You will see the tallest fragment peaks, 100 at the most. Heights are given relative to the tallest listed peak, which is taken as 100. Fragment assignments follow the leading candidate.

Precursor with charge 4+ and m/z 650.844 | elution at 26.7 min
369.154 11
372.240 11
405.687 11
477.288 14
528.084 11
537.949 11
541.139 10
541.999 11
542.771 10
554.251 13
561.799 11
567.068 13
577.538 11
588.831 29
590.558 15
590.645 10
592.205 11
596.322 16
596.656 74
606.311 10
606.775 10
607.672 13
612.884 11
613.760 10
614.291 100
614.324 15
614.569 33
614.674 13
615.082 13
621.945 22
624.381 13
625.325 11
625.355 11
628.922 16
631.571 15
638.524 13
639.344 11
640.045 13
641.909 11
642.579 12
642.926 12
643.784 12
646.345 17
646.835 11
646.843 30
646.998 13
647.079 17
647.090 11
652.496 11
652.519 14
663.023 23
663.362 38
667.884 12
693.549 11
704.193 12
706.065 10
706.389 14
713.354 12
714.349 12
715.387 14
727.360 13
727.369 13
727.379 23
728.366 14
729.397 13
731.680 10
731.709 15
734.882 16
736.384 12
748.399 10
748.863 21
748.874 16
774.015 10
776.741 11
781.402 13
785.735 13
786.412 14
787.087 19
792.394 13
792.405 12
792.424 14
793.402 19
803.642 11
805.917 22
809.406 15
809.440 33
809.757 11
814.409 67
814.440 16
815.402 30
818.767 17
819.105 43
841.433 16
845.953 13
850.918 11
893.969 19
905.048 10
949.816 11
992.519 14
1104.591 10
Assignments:
mz,ion
792.41,y6
781.40,y13^2+
893.97,y15^2+ +PK
596.32,y15^3+
625.33,y16^3+ +S
663.02,y17^3+ +L
614.29,b6
727.37,b7 +L
814.41,b8 +S
713.35,b13^2+
748.87,b14^2+ +A
785.74,b21^3+
818.77,b22^3+ +V
786.41,a8
646.35,precursor-18^4+
663.36,y17^3+ M+1
819.11,b22^3+ M+1
Possible identities:
1. [Acetyl]-SGRVGDLSPKQEEALAKFRENVQ (confidence 90%)
Molecular formula: C111H182N34O38; Intensity explained: 27%; Bond coverage: 9 of 22; Protein match: SEC14-like protein 2 (Sec14l2, Q99J08); Species: Mus musculus; Precursor neutral mass: 2599.347 Da; Residues whose order the peaks leave open: S1-D6, P9-K10, Q11-E13, L15-K17, F18-N21

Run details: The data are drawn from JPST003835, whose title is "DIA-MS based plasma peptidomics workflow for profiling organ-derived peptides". Species: Mus musculus. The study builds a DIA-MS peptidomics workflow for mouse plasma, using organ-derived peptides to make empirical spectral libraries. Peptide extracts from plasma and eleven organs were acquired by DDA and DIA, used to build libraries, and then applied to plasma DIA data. Take into account that no protease digestion was applied to these peptides. Instrument for these spectra: timsTOF HT.